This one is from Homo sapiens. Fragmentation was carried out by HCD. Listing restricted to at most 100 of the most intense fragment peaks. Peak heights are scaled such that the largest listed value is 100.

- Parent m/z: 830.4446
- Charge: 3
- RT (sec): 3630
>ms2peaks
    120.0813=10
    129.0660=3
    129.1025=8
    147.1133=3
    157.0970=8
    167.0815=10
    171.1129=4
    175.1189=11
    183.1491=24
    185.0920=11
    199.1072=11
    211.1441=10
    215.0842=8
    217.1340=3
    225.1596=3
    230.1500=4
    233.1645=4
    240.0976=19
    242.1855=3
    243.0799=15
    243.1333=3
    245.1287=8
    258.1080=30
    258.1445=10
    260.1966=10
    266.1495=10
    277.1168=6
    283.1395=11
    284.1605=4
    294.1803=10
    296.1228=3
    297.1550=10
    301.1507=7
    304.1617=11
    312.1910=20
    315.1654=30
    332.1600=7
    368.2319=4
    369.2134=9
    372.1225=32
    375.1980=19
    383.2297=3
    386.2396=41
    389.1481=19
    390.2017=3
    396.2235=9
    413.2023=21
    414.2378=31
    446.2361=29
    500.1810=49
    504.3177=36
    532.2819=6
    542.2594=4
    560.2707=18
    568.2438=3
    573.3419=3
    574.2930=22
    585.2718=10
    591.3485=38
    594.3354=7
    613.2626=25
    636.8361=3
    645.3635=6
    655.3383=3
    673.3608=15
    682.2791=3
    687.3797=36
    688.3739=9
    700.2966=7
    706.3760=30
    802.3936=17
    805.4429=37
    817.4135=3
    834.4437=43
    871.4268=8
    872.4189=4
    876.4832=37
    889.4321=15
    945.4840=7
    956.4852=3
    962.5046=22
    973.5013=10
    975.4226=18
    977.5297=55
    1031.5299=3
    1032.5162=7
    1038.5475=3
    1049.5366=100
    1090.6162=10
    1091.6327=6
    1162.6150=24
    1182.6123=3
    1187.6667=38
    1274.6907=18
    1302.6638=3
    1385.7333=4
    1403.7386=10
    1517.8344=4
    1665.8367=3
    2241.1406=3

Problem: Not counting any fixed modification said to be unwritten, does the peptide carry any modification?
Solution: No.

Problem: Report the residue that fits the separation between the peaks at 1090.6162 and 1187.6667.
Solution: Measured gap 97.0505 versus residue mass 97.0528: a match to proline (P).

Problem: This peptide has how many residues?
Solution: Peptide length = 24 residues.

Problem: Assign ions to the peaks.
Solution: 120.08 [imm. F], 129.10 [y1-H2O], 147.11 [y1], 230.15 [a3], 242.19 [y2-H2O], 258.14 [b3], 260.20 [y2], 266.15 [int(VPS-H2O)], 284.16 [int(VPS)], 294.18 [int(PIT-H2O)], 297.16 [b4-H2O], 312.19 [int(PIT)], 315.17 [b4], 332.16 [int(SPF)], 383.23 [int(VPSV)], 386.24 [a5], 390.20 [int(EFL)], 396.22 [b5-H2O], 413.20 [int(PSVE)], 414.24 [b5], 504.32 [y4], 560.27 [int(PSVEF)], 573.34 [y5-H2O], 591.35 [y5], 594.34 [y11++], 688.37 [y6-H2O], 706.38 [y6], 805.44 [y7], 876.48 [y8], 973.50 [b10], 977.53 [y9], 1038.55 [y19++], 1090.62 [y10], 1187.67 [y11], 1274.69 [y12], 1302.66 [b13], 1385.73 [y13-H2O], 1403.74 [y13]

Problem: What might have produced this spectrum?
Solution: SGIGVPSVEFLESPITAVDSPFLK
ID confidence: 99%
Could also be: none in contention

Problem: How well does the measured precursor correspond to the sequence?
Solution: The calculated m/z comes out at 830.4440, for an error of +0.7 ppm.

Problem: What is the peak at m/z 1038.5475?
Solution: mz=1038.5475; ion=y19++; description=the last 19 residues (PSVEFLESPITAVDSPFLK), charge 2+

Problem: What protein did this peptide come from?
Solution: Protein FAM221A (FAM221A, A4D161), residues 210 to 233.

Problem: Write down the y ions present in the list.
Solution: y1, y2, y4, y5, y6, y7, y8, y9, y10, y11, y12, y13 and y19.